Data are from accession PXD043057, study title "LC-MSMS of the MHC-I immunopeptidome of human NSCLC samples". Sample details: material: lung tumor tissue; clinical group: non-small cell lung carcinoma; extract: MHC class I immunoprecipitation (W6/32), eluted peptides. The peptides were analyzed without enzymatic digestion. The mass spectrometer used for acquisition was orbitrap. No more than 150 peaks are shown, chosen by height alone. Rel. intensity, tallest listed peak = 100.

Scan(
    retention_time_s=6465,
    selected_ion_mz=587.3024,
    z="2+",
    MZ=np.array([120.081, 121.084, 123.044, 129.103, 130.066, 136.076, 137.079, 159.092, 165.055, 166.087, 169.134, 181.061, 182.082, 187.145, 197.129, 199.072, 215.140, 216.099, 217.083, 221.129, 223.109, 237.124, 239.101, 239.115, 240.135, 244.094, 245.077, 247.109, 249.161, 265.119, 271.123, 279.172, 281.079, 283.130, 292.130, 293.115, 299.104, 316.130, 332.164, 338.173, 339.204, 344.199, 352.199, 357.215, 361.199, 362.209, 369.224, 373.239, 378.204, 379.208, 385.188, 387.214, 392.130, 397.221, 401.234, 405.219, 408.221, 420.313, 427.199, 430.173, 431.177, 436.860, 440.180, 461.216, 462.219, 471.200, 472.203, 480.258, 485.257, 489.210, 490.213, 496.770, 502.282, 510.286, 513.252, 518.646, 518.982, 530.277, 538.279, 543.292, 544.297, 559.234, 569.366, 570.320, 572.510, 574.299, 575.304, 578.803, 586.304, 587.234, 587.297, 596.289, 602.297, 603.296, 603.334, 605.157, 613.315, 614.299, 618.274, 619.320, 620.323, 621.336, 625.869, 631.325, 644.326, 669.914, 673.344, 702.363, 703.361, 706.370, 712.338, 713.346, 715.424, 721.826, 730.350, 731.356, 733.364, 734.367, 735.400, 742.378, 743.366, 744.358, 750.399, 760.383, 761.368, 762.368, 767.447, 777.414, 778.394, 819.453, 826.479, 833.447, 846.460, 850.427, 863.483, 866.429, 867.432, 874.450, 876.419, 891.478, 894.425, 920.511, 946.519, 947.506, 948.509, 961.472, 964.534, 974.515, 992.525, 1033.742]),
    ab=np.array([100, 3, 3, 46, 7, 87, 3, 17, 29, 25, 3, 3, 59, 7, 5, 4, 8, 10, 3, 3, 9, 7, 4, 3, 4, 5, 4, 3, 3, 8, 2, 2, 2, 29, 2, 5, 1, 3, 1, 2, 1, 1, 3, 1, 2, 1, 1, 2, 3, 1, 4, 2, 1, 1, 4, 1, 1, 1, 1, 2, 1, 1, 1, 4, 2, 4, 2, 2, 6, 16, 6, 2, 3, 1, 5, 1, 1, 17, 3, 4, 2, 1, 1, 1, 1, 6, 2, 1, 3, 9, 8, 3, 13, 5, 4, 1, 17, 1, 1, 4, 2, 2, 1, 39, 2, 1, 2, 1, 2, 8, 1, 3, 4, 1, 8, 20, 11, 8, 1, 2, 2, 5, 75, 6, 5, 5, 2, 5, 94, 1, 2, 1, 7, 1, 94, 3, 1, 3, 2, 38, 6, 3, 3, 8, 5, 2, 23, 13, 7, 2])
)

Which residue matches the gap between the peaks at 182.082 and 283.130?
The distance between the peaks is 101.048, which fits the residue mass of threonine (T), 101.048.

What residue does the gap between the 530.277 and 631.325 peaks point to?
The gap comes to 101.048. The residue that fits is threonine (T), residue mass 101.048.

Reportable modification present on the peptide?
No, none to report.

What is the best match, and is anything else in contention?
RMLETFLTY - very strong

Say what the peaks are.
m/z 182.082: y1
m/z 283.130: y2
m/z 644.326: y5
m/z 401.234: b3
m/z 530.277: b4
m/z 631.325: b5
m/z 778.394: b6
m/z 891.478: b7
m/z 992.525: b8
m/z 496.770: b8^2
m/z 265.119: y2-H2O
m/z 378.204: y3-H2O
m/z 271.123: b2-NH3
m/z 513.252: b4-NH3
m/z 613.315: b5-H2O
m/z 614.299: b5-NH3
m/z 760.383: b6-H2O
m/z 761.368: b6-NH3
m/z 874.450: b7-NH3
m/z 974.515: b8-H2O
m/z 373.239: a3
m/z 502.282: a4
m/z 603.334: a5
m/z 750.399: a6
m/z 863.483: a7
m/z 964.534: a8
m/z 187.145: internal LT-CO
m/z 197.129: internal LT-H2O
m/z 215.140: internal LT
m/z 344.199: internal TFL-H2O
m/z 362.209: internal TFL
m/z 120.081: Imm-F
m/z 136.076: Imm-Y
m/z 121.084: Imm-F 13C
m/z 137.079: Imm-Y 13C
m/z 379.208: y3-H2O 13C
m/z 762.368: b6-NH3 13C

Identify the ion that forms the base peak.
m/z 120.081 corresponds to Imm-F, i.e. the immonium ion of phenylalanine.

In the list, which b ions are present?
b3, b4, b5, b6, b7 and b8.